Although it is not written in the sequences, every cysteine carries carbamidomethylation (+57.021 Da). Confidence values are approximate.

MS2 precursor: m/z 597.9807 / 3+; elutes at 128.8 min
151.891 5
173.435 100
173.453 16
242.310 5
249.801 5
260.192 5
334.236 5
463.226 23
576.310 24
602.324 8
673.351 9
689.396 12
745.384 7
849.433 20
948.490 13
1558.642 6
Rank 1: VTSDTQIVVCLLSSNR (prob. 90%)
PTMs: only the fixed ones
Calculated monoisotopic mass: 1790.9196 Da
Precursor error: +0.3 ppm
From protein: Piwi-like protein 1 (Piwil1, Q9JMB7)
Protein positions: 550-565
Measured neutral mass: 1790.920 Da
Residues the ladder does not order: V1-I7, S13-R16
Fragment ions: 463.226: y4; 576.310: y5; 689.396: y6; 745.384: b7; 849.433: y7; 948.490: y8

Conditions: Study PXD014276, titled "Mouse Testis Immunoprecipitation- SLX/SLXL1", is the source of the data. Sample organism: Mus musculus. The proteins underwent trypsin digestion. MS2 fragmentation method: HCD.